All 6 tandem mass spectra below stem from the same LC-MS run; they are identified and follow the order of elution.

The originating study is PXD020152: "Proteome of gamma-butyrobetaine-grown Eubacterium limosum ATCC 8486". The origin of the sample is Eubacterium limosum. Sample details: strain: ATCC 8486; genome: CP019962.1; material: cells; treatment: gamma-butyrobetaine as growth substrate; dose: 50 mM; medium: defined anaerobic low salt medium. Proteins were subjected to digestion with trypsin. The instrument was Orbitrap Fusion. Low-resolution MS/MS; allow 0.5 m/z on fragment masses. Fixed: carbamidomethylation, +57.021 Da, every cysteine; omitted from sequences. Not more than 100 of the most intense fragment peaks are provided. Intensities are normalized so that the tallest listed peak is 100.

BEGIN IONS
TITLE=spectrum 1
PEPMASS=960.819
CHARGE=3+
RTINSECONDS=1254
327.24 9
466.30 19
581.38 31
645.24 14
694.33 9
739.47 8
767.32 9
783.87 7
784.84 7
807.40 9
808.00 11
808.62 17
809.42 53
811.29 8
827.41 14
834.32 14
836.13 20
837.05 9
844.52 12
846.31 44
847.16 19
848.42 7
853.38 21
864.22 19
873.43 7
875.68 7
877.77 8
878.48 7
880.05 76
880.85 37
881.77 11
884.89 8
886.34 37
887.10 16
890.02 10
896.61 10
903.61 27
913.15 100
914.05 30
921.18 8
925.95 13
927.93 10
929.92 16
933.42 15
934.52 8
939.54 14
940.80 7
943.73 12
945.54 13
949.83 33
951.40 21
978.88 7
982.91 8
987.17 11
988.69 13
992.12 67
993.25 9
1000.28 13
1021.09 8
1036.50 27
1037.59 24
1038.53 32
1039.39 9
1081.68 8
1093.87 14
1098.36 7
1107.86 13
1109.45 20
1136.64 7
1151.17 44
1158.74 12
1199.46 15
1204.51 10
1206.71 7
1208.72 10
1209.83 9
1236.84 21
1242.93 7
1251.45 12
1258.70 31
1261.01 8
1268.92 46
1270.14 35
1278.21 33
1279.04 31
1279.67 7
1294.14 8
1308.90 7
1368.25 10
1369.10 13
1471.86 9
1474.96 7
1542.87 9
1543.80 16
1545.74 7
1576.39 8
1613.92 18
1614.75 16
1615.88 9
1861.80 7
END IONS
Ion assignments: {"y4": 466.30, "y5 +D": 581.38, "y6 +I": 694.33, "y7 +D": 809.42, "y9 +AA": 951.40, "y10 +S": 1038.53, "y11 +A": 1109.45, "y22²⁺": 1107.86, "y25²⁺ +PMI": 1278.21, "b12": 1308.90, "b13 +Y": 1471.86, "b14 +A": 1542.87, "b15 +A": 1613.92, "b15²⁺": 807.40, "b16²⁺ +G": 836.13, "b17²⁺ +T": 886.34, "b21²⁺": 1036.50, "b25²⁺": 1258.70, "b26²⁺ +A": 1294.14, "y9-H2O": 933.42, "b17-H2O²⁺": 877.77, "b18-H2O²⁺": 913.15, "b20-H2O²⁺": 992.12, "a9": 939.54, "y10 isotope": 1039.39, "b15 isotope": 1614.75}
Peptide call: ILVPMINEGIEVYAAGTASAADIDTAM[+15.9949]K - secure

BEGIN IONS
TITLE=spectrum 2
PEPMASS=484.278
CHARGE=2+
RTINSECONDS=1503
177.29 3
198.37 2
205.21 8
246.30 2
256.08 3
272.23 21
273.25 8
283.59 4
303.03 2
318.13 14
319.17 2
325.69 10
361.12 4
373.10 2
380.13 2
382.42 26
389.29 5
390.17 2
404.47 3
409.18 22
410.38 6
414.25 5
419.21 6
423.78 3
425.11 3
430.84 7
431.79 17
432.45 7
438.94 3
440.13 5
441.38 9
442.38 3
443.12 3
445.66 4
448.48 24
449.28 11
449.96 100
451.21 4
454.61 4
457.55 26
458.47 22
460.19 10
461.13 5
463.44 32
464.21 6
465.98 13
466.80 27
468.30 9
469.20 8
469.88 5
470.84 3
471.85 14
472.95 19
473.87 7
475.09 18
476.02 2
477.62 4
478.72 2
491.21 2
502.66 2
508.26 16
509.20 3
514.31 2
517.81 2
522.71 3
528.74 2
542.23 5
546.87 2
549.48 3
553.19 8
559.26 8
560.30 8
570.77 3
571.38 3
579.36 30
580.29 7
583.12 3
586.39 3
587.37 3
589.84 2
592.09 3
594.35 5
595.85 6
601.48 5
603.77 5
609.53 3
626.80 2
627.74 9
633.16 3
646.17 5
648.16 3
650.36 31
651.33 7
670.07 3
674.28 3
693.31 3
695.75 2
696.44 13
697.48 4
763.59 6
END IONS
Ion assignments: {"y2 +PR": 272.23, "y3 +H": 409.18, "y4 +V": 508.26, "y5 +A": 579.36, "y6 +A": 650.36, "y6²⁺": 325.69, "y7²⁺ +L": 382.42, "b3 +GFL": 318.13, "b4 +A": 389.29, "b5 +A": 460.19, "b6 +V": 559.26, "b7 +H": 696.44, "y4-NH3": 491.21, "y4 isotope": 509.20, "y5 isotope": 580.29, "y6 isotope": 651.33, "b7 isotope": 697.48}
Peptide call: GFLAAVHPR - secure

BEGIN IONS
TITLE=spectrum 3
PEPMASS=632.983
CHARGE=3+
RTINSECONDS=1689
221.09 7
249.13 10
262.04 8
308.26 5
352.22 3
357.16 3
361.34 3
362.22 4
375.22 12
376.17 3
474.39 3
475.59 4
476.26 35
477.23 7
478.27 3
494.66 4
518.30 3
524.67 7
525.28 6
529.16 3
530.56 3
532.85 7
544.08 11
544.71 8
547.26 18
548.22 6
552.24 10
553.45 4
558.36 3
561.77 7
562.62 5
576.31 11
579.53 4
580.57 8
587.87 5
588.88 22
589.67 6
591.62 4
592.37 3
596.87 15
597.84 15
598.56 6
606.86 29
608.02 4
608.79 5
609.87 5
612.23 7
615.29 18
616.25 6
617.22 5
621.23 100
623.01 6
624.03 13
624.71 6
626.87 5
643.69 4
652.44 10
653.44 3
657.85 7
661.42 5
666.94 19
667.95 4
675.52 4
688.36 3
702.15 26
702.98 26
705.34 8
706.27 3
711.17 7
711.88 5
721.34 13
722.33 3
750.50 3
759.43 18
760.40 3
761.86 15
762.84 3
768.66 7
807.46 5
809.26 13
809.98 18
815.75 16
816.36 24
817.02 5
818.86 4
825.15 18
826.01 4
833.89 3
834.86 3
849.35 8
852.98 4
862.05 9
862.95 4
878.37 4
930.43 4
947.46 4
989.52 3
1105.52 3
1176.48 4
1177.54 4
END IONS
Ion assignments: {"y2 +SR": 262.04, "y3 +I": 375.22, "y4 +T": 476.26, "y5 +A": 547.26, "y7 +SS": 721.34, "y9 +GA": 849.35, "y12²⁺ +NQT": 596.87, "y13²⁺ +E": 661.42, "y16²⁺ +IDV": 825.15, "b2 +TF": 249.13, "b3 +I": 362.22, "b5 +DV": 576.31, "b6 +E": 705.34, "b8 +NQ": 947.46, "b10 +TG": 1105.52, "b11 +A": 1176.48, "b11²⁺": 588.88, "b15²⁺": 761.86, "b17²⁺ +IS": 862.05, "y13-H2O²⁺": 652.44, "y15-H2O²⁺": 759.43, "b8-NH3": 930.43, "b13-H2O²⁺": 666.94, "a2": 221.09, "y16-NH3²⁺ or y16-H2O²⁺": 816.36, "y3 isotope": 376.17, "y5 isotope": 548.22, "b6 isotope": 706.27, "y7 isotope": 722.33}
Peptide call: TFIDVENQTGASSATISR - secure

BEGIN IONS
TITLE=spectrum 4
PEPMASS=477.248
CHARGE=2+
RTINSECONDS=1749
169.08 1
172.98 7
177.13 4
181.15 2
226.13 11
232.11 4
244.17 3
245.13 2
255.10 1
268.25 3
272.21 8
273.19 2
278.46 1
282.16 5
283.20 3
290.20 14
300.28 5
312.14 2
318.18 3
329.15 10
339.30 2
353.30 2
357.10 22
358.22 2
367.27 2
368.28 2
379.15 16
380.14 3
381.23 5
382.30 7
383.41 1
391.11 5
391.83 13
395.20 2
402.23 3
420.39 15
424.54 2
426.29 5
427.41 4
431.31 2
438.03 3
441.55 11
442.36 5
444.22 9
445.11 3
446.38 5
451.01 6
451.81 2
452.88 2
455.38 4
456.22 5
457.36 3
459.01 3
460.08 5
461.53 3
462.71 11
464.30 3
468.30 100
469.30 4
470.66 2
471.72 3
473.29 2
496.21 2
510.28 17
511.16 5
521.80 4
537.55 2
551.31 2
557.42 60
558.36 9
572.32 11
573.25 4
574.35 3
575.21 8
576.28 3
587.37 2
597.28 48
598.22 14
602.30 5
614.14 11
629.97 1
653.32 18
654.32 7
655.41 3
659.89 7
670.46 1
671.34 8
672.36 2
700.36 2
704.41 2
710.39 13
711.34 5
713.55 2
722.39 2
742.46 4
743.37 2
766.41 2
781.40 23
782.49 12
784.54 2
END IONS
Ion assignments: {"y2 +GR": 232.11, "y3 +F": 379.15, "y4 +M": 510.28, "y5 +S": 597.28, "y6 +L": 710.39, "y7 +A": 781.40, "b2 +AT": 172.98, "b3 +A": 244.17, "b4 +L": 357.10, "b5 +S": 444.22, "b6 +M": 575.21, "b7 +F": 722.39, "y5-H2O²⁺": 290.20, "b3-H2O": 226.13, "b5-H2O": 426.29, "parent-H2O²⁺": 468.30, "b4 isotope": 358.22, "y3 isotope": 380.14, "b5 isotope": 445.11, "y4 isotope": 511.16, "b6 isotope": 576.28, "y5 isotope": 598.22, "y6 isotope": 711.34, "y7 isotope": 782.49}
Peptide call: ATALSMFGR - secure

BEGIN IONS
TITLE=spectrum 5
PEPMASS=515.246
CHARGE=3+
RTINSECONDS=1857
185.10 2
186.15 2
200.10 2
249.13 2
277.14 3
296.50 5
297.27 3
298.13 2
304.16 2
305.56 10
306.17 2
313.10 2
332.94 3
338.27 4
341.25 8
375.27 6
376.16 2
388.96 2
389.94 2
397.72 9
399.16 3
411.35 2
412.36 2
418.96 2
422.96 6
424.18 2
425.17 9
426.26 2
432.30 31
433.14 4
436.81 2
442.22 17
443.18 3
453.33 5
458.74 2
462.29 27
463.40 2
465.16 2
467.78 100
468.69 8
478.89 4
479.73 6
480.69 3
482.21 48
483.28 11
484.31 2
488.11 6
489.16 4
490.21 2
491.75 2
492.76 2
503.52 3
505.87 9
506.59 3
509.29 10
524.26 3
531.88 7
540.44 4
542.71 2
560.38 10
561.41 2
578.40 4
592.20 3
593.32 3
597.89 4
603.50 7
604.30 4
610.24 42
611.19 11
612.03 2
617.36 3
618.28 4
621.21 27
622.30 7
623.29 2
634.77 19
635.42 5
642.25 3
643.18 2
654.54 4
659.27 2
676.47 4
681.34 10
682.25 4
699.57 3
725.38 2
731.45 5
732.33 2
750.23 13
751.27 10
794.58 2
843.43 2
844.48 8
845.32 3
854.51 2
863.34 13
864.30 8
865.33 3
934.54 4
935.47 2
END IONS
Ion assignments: {"y3 +SYR": 425.17, "y4 +G": 482.21, "y5 +Q": 610.24, "y5²⁺": 305.56, "y6 +A": 681.34, "y7²⁺ +L": 397.72, "y8²⁺ +E": 462.29, "y12²⁺": 642.25, "b6": 621.21, "b7 +E": 750.23, "b8 +L": 863.34, "b8²⁺": 432.30, "b9²⁺ +A": 467.78, "b11²⁺ +QG": 560.38, "y5-H2O": 592.20, "parent-H2O³⁺": 509.29, "y3 isotope": 426.26, "y4 isotope": 483.28, "y5 isotope": 611.19, "b6 isotope": 622.30, "y6 isotope": 682.25, "b8 isotope": 864.30}
Peptide call: MEGFGVELAQGSYR - secure

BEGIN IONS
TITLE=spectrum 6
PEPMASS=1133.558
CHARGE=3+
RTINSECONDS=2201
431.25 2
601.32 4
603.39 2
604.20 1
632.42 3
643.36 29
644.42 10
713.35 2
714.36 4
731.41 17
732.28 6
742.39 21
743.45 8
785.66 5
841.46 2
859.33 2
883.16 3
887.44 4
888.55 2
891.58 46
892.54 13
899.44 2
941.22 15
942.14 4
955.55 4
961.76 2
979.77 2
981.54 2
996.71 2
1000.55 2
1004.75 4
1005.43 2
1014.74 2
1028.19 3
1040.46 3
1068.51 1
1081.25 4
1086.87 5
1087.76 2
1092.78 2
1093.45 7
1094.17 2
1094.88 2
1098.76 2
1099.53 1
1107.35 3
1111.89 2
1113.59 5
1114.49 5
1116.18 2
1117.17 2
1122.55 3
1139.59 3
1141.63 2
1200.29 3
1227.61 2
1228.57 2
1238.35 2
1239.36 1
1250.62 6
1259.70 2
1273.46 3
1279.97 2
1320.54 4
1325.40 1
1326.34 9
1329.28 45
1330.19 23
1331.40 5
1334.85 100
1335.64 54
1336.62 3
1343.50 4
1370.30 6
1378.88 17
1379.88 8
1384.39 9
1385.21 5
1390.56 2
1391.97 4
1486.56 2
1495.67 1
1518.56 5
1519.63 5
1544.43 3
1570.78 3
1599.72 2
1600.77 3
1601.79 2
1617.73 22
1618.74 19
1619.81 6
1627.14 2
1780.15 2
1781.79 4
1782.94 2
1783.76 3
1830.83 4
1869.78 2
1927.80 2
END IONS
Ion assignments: {"y6": 643.36, "y7 +V": 742.39, "y8 +V": 841.46, "y9 +N": 955.55, "y12 +CDL": 1343.50, "y16": 1781.79, "y16²⁺": 891.58, "y17²⁺ +V": 941.22, "y21²⁺": 1200.29, "y22²⁺ +T": 1250.62, "y24²⁺ +PA": 1334.85, "y25²⁺ +V": 1384.39, "b6": 632.42, "b7 +V": 731.41, "b9 +PA": 899.44, "b11 +TL": 1113.59, "b13 +NY": 1390.56, "b15 +QV": 1617.73, "b24²⁺": 1329.28, "b25²⁺ +V": 1378.88, "b7-H2O": 713.35, "b7-NH3": 714.36, "y6 isotope": 644.42, "b7 isotope": 732.28, "y7 isotope": 743.45, "b15 isotope": 1618.74, "y16 isotope": 1782.94}
Peptide call: ALQDGFVPATLNYQVPDPECDLNVVPNEGVK - secure